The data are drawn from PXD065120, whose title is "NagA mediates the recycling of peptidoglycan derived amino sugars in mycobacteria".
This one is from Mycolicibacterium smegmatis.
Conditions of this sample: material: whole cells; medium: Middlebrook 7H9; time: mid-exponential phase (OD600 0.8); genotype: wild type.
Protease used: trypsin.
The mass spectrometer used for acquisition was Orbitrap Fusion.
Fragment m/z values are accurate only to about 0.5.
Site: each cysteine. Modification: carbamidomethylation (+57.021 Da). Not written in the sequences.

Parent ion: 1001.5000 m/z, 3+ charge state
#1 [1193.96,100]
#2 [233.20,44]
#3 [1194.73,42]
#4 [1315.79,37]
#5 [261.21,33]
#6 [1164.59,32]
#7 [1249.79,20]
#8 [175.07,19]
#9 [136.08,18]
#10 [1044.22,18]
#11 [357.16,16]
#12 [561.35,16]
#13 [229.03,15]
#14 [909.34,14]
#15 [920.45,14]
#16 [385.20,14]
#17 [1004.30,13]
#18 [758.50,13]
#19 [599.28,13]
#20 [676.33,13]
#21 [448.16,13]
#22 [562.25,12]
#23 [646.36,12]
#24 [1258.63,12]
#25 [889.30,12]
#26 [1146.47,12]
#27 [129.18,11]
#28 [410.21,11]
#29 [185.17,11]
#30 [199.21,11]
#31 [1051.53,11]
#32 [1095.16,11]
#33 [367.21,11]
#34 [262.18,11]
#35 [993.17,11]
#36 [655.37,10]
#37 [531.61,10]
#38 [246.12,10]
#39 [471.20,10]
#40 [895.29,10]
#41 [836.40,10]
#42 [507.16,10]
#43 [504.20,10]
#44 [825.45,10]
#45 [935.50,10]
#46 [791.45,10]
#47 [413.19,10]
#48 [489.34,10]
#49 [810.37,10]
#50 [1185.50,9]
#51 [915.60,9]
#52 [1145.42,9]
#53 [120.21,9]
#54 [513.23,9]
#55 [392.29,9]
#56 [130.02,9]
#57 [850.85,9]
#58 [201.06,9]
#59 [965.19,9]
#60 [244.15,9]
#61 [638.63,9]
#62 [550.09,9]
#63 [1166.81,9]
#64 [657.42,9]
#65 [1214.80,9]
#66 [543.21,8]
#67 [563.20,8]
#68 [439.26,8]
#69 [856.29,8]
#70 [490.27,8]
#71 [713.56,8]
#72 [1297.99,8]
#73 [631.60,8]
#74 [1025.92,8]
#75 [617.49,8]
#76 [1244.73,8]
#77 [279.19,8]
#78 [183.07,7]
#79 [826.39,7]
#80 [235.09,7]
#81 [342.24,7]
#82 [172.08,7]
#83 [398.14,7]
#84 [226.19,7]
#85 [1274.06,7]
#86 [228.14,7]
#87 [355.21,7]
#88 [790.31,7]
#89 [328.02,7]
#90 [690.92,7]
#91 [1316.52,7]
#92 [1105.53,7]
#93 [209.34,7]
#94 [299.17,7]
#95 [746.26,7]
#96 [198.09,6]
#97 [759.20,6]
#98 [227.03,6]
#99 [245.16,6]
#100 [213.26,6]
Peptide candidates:
* FLLDQPTTSAGRHPDSDIFLDDVTVSR (99%)
Chemical formula: C131H204N36O45
Theoretical neutral mass: 3001.4781 Da
Error: +0.0 ppm
Explained intensity: 28%
Bonds covered: 11 of 26
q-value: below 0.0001
Taxon: Mycolicibacterium smegmatis
Stretches of unproven order: F1-L2, L3-D4, P6-T8, S9-A10, G11-D17, F19-L20, V23-S26
Assignments:
- 175.07: y1+
- 561.35: y5+
- 676.33: y6+
- 791.45: y7+
- 1051.53: y9+
- 1164.59: y10+
- 965.19: y17++
- 1044.22: y19++
- 1193.96: y22++
- 261.21: b2+
- 489.34: b4+
- 471.20: b4-H2O+
- 599.28: b5-H2O+
- 233.20: a2+